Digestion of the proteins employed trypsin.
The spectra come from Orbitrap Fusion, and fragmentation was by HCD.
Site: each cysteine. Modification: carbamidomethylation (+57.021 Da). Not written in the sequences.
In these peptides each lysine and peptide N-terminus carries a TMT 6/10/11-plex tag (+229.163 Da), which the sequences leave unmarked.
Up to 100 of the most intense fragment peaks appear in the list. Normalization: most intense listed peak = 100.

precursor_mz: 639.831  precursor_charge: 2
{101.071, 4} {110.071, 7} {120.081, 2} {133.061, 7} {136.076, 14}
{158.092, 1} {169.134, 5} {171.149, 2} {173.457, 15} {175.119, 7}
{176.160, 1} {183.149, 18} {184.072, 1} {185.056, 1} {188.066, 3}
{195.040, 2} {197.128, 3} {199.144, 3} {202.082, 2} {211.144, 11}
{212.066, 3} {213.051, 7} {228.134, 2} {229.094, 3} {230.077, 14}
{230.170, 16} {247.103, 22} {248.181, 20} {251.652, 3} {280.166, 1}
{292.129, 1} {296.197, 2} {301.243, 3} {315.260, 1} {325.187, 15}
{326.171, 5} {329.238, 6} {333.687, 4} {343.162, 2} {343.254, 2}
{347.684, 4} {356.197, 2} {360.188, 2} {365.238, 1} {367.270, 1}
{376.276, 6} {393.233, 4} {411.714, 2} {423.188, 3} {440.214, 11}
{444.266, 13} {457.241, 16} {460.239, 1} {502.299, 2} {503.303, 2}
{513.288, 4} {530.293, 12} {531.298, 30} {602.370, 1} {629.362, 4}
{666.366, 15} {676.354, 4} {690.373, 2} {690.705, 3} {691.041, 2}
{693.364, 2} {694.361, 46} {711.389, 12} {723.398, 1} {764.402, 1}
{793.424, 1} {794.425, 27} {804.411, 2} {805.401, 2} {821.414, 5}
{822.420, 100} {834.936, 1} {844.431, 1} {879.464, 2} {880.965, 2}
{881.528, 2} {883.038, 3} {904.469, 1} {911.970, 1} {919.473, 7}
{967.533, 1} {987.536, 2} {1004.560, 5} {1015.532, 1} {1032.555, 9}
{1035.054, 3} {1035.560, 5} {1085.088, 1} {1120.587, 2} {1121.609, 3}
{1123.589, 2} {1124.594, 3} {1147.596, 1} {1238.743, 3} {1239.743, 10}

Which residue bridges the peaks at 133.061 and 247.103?
The peaks are 114.042 apart, matching asparagine (N) with residue mass 114.043.

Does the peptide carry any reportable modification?
Negative.

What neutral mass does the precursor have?
The value is 1277.647 Da, the product of (m/z − 1.00728) and 2.

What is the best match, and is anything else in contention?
{"VDSYQPLNN": 0.99}

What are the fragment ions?
101.07: imm Q, 133.06: y1, 136.08: imm Y, 183.15: internal PL-CO, 211.14: internal PL, 228.13: internal LN, 229.09: y2-H2O, 230.08: y2-NH3, 230.17: tag ion, 247.10: y2, 292.13: internal YQ, 301.24: a1, 325.19: internal PLN, 329.24: b1, 343.16: y3-NH3, 360.19: y3, 440.21: y4-NH3, 444.27: b2, 457.24: y4, 503.30: a3, 513.29: b3-H2O, 531.30: b3, 666.37: a4, 676.35: b4-H2O, 694.36: b4, 794.43: a5, 804.41: b5-H2O, 805.40: b5-NH3, 822.42: b5, 919.47: b6, 1004.56: a7, 1015.53: b7-NH3, 1032.56: b7

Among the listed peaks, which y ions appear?
y1, y2, y3 and y4.